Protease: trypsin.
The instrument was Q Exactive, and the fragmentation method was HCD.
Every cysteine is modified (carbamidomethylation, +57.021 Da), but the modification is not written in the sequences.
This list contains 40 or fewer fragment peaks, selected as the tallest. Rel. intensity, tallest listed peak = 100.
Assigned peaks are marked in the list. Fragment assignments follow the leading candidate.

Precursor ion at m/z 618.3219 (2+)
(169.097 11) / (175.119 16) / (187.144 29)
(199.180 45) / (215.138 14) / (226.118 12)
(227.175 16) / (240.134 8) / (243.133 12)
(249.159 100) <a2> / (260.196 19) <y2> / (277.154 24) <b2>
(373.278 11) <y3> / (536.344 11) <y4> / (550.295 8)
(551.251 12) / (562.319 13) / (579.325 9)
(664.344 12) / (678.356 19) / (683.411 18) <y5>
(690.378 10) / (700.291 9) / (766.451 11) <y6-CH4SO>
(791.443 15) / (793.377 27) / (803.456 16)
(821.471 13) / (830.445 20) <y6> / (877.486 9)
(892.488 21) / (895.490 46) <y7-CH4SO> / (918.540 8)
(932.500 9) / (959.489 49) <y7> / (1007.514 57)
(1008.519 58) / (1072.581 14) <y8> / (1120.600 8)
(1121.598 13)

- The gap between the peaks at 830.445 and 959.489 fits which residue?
  Spacing 129.044 -> glutamate (E), residue mass 129.043.

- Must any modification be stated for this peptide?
  Yes, record oxidation on M4.

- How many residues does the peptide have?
  9 residues.

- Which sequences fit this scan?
  YLEM(+15.99)FYILK
Est. probability: 0.99
Another precursor seems to contribute: LLDTLQEFVR, 2+, precursor 617.35. Ions: 175.119 y1; 227.175 b2; 550.295 y4; 678.356 y5; 791.443 y6; 892.488 y7; 1007.514 y8; 1120.600 y9